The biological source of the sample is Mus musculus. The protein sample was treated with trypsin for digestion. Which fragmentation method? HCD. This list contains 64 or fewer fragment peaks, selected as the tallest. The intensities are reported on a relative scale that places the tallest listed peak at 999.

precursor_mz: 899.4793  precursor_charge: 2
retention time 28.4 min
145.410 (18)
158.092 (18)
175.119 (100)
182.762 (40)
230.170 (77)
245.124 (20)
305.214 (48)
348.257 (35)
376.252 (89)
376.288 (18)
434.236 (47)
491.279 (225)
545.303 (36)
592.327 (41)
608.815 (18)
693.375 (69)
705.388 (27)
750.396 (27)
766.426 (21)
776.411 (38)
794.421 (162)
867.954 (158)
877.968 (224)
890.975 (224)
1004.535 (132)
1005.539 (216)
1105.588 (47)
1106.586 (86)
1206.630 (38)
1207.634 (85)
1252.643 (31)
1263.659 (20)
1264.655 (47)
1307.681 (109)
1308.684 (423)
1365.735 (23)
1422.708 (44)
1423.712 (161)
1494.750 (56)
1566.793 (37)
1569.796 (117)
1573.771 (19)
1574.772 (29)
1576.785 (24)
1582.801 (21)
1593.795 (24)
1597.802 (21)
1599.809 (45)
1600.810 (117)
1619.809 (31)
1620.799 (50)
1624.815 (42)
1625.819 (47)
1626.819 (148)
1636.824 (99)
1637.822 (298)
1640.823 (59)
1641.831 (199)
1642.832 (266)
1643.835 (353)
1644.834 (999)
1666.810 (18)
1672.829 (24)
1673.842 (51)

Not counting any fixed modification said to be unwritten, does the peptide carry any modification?
Yes. Reportable: a TMTpro tag on the N-terminus.

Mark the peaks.
y1 at 175.119, y4 at 434.236, y7 at 705.388, y10 at 1004.535, y11 at 1105.588, y12 at 1206.630, y13 at 1307.681, y14 at 1422.708, b1 at 376.252, b2 at 491.279, b3 at 592.327, b4 at 693.375, b5 at 794.421, y1-NH3 at 158.092, y2-NH3 at 245.124, b5-H2O at 776.411, a1 at 348.257, a5 at 766.426, tag ion at 305.214

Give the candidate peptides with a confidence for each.
[+304.2071]-ADTTTPTTSAITASR, high, 99%

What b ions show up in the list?
b1, b2, b3, b4 and b5.

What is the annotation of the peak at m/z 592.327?
m/z 592.327 is labelled b3, which refers to the first 3 residues (ADT), charge 1+.

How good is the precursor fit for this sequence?
The deviation from the calculated m/z of 899.4793 is 0.0 ppm.